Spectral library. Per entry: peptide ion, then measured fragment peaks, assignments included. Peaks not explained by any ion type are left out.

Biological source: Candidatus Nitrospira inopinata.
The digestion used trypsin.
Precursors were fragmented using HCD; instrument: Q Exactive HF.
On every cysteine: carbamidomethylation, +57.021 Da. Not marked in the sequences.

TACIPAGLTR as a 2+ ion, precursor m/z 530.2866
74.061: I = 4 a1+
86.097: I = 16 imm L/I
133.043: I = 41 imm C(cam)
145.098: I = 18 a2+
169.097: I = 3 internal-PA
173.093: I = 12 b2+
175.119: I = 14 y1+
187.145: I = 3 internal-LT-CO
215.140: I = 3 internal-LT
246.128: I = 20 internal-CI-CO
274.122: I = 4 internal-CI
305.129: I = 3 a3+
307.685: I = 8 y6++
333.123: I = 24 b3+
446.274: I = 3 y4+
517.310: I = 4 y5+
597.336: I = 4 y6-NH3+
614.363: I = 100 y6+
727.447: I = 12 y7+
887.480: I = 15 y8+
P(correct): 0.99

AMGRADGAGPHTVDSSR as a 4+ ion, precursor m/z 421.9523
158.093: I = 12 y1-NH3+
175.090: I = 68 a2+
175.119: I = 34 y1+
235.120: I = 13 b5-H2O++
349.184: I = 67 y3+
392.190: I = 14 y7-H2O++
400.194: I = 21 internal-GRAD
440.719: I = 10 y8-H2O++
464.211: I = 34 y4+
494.907: I = 100 y15+++
538.588: I = 83 y16+++
542.263: I = 17 y11++
563.280: I = 54 y5+
646.317: I = 12 y6-H2O+
664.327: I = 100 y6+
783.376: I = 12 y7-H2O+
801.388: I = 27 y7+
P(correct): 0.98

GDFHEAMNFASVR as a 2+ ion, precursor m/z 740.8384
110.072: I = 100 imm H
120.081: I = 31 imm F
175.119: I = 43 y1+
239.115: I = 7 internal-HE-CO
257.140: I = 9 internal-FH-CO
267.109: I = 20 internal-HE
285.135: I = 25 internal-FH
361.220: I = 7 y3+
414.178: I = 10 internal-FHE
429.189: I = 32 a4+
432.258: I = 8 y4+
457.184: I = 21 b4+
558.231: I = 10 a5+
579.325: I = 9 y5+
581.279: I = 33 y10++
586.226: I = 19 b5+
654.813: I = 9 y11++
657.264: I = 9 b6+
693.369: I = 17 y6+
824.410: I = 32 y7+
895.447: I = 80 y8+
1006.479: I = 7 y9-H2O+
1024.490: I = 80 y9+
1161.553: I = 11 y10+
P(correct): 0.99

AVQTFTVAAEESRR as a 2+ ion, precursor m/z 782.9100
143.118: I = 40 a2+
171.113: I = 27 b2+
175.119: I = 92 y1+
299.172: I = 34 b3+
382.209: I = 22 b4-H2O+
400.219: I = 16 b4+
418.252: I = 19 y3+
547.294: I = 25 b5+
583.304: I = 16 y10++
633.826: I = 21 y11++
697.856: I = 67 y12++
730.348: I = 23 y6-NH3+
773.905: I = 100 p-H2O++
801.385: I = 42 y7-NH3+
818.412: I = 25 y7+
900.456: I = 26 y8-NH3+
917.480: I = 16 y8+
1001.502: I = 33 b10-NH3+
1018.531: I = 29 b10+
1148.569: I = 21 y10-NH3+
1249.615: I = 22 y11-NH3+
1266.645: I = 27 y11+
1390.699: I = 21 b13+
P(correct): 0.99

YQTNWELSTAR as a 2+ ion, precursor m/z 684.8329
136.076: I = 100 imm Y
158.093: I = 5 y1-NH3+
159.092: I = 12 imm W
175.119: I = 35 y1+
216.099: I = 5 internal-TN
229.130: I = 5 y2-NH3+
275.103: I = 12 b2-NH3+
292.130: I = 29 b2+
347.205: I = 5 y3+
434.237: I = 18 y4+
547.321: I = 19 y5+
676.366: I = 25 y6+
862.444: I = 24 y7+
976.487: I = 18 y8+
1077.535: I = 64 y9+
1188.571: I = 6 y10-NH3+
P(correct): 0.99

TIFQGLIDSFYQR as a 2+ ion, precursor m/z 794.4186
120.081: I = 68 imm F
136.076: I = 15 imm Y
175.119: I = 25 y1+
186.088: I = 9 internal-QG
187.145: I = 86 a2+
215.140: I = 50 b2+
276.135: I = 32 internal-FQ
299.172: I = 11 internal-QGL
303.178: I = 9 y2+
333.157: I = 23 internal-FQG
466.242: I = 7 y3+
529.278: I = 7 b5-H2O+
604.807: I = 8 y10-H2O++
613.309: I = 7 y4+
700.342: I = 62 y5+
815.370: I = 55 y6+
928.454: I = 59 y7+
1041.539: I = 20 y8+
1098.560: I = 100 y9+
1209.596: I = 15 y10-NH3+
1226.619: I = 25 y10+
1373.689: I = 37 y11+
P(correct): 0.99